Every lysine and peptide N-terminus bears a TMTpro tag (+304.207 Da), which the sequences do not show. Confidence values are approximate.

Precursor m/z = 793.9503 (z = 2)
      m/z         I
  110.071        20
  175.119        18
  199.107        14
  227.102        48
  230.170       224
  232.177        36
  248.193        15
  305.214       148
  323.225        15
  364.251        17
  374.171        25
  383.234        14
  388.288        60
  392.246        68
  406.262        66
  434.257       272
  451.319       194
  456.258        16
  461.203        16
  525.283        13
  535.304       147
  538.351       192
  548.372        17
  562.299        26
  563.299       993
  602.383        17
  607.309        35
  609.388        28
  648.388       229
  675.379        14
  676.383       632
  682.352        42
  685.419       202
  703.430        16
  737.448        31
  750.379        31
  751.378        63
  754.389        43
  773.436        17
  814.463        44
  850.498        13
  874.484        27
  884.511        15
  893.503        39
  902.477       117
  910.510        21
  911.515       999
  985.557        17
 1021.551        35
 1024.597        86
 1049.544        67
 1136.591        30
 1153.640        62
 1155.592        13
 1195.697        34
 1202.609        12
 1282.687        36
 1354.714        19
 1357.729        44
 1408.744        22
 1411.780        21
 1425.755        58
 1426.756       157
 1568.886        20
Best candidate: EEIPEFSK
Reliability: 0.99
PTMs: only the fixed ones
Chemical formula: C60[13C]14H117N11[15N]4O22
Calculated mass: 1585.8849 Da
Mass error: +0.7 ppm
Explained intensity: 77%
Taxon: Mus musculus
Neutral mass: 1585.886 Da
Residues the ladder does not order: none
Peak annotations:
911.515 → y5
563.299 → b2
676.383 → b3
434.257 → b1
648.388 → a3
685.419 → y3
451.319 → y1
538.351 → y2
305.214 → cleaved tag
535.304 → a2
902.477 → b5
1024.597 → y6
1049.544 → b6
406.262 → a1
1153.640 → y7
227.102 → internal PE
814.463 → y4
893.503 → y5-H2O
1021.551 → a6
874.484 → a5
374.171 → internal PEF
773.436 → b4
461.203 → internal PEFS
456.258 → y5^2
199.107 → internal PE-CO

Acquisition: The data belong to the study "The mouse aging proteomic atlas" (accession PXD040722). The sample was taken from Mus musculus. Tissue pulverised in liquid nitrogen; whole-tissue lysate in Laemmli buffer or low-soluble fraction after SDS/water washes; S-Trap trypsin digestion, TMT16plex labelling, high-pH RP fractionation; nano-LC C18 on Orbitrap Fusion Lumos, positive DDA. Conditions of this sample: strain: C57BL/6J; genotype: wild type; mixed in run: ages 6, 15, 24 and 30 months. The protease here was trypsin. Measurements were performed with Orbitrap Fusion Lumos as the instrument.